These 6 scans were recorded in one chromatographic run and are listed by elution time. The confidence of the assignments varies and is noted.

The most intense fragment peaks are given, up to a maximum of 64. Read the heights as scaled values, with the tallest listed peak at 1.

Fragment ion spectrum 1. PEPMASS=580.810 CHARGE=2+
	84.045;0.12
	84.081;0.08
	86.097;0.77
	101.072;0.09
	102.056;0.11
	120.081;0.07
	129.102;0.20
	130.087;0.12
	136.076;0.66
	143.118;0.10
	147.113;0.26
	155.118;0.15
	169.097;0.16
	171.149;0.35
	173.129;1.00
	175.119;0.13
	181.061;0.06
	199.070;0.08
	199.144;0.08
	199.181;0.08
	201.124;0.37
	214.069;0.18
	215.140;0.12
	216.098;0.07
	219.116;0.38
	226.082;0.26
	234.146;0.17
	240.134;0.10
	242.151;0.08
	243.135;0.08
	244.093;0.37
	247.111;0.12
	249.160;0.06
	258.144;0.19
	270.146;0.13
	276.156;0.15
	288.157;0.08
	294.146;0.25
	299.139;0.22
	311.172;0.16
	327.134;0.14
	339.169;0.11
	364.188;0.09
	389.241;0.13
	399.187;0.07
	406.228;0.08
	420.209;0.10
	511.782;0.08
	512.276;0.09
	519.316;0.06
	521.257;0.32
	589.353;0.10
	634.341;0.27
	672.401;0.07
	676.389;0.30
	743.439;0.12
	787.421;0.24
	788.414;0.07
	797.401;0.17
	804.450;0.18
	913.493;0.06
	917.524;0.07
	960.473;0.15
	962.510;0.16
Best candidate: ENIQSSLLEK
Probability: 98%
Calculated mass: 1159.6085 Da; Intensity explained: 36%
Marked peaks: imm(E-H2O) 84.045, imm(K-NH3) 84.081, imm(L/I) 86.097, imm(Q) 101.072, a1 102.056, y1-H2O 129.102, y1-NH3 130.087, y1 147.113, a2 216.098, b2-H2O 226.082, b2 244.093, y2-H2O 258.144, int. SSL-H2O 270.146, y2 276.156, int. SSL 288.157, b3-H2O 339.169, y3 389.241, y5 589.353, y6 676.389, y7-NH3 787.421, y7 804.450, y8 917.524
Further peaks fit a co-eluting peptide: SIYYITGESK (2+), giving b2 201.124, y2 234.146, b3 364.188, y4 420.209, y5 521.257, y6 634.341, y7 797.401, y8 960.473

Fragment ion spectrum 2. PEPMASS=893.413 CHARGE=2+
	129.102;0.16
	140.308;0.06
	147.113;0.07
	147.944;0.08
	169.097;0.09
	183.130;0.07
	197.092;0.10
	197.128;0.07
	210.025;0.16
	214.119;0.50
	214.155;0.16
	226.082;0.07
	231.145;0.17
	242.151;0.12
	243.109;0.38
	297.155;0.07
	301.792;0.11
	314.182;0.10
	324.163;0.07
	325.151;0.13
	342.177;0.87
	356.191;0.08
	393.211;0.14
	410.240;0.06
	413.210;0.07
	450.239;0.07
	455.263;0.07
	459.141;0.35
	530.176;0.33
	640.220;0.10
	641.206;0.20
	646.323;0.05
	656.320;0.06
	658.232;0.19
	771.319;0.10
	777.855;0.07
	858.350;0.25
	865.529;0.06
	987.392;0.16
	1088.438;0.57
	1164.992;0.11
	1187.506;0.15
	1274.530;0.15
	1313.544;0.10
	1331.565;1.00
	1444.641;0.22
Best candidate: unassigned

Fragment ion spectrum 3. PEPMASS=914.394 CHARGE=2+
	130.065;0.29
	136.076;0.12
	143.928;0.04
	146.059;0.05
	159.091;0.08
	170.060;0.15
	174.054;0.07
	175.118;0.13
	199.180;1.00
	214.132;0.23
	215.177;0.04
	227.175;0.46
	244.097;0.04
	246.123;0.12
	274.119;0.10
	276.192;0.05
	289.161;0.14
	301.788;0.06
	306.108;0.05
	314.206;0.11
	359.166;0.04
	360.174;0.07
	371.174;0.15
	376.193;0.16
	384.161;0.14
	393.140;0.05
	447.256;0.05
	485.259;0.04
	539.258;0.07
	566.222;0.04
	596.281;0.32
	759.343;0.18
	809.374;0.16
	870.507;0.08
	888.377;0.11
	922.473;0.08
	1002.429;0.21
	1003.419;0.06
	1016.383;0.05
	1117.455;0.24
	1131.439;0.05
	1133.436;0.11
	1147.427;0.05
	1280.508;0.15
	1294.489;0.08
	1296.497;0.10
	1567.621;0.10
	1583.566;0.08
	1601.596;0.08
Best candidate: unidentified

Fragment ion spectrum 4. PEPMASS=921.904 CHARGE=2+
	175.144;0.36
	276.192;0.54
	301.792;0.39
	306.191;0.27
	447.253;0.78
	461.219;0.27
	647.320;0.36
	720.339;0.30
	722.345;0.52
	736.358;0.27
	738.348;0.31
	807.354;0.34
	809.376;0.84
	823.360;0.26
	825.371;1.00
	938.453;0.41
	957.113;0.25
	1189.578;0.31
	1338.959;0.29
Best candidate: none found

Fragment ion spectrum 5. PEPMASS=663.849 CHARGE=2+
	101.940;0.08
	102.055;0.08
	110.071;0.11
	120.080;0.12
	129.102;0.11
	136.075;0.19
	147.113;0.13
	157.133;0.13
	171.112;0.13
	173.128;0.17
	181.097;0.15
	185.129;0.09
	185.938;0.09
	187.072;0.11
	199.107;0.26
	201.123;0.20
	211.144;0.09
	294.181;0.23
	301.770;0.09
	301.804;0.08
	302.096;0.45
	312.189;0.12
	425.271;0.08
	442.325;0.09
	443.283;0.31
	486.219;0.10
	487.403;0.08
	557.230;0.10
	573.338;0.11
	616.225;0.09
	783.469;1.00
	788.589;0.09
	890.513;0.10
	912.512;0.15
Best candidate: ADDLEPIVELGR
Probability: 90%
Calculated mass: 1325.6827 Da; Intensity explained: 34%
Marked peaks: imm(E) 102.055, b2 187.072, b3 302.096, y5 573.338, y7 783.469, y8 912.512

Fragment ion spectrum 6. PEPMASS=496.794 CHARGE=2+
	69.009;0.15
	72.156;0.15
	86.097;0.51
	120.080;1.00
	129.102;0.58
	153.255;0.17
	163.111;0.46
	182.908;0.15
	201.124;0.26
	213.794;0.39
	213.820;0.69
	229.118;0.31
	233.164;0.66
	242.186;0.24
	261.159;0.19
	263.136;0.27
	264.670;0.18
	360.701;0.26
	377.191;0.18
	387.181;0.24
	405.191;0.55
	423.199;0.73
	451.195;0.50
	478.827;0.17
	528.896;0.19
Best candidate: unassigned

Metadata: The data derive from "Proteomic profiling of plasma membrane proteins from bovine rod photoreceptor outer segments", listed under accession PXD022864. The study's record names Bos taurus and Mus musculus. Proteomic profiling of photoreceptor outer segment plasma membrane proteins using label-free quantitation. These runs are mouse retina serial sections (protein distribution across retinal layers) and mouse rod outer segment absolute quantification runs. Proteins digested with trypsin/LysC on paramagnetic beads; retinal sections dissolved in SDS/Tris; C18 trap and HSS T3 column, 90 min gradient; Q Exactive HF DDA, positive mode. Digested with trypsin. How were the spectra acquired? On Q Exactive HF, using HCD.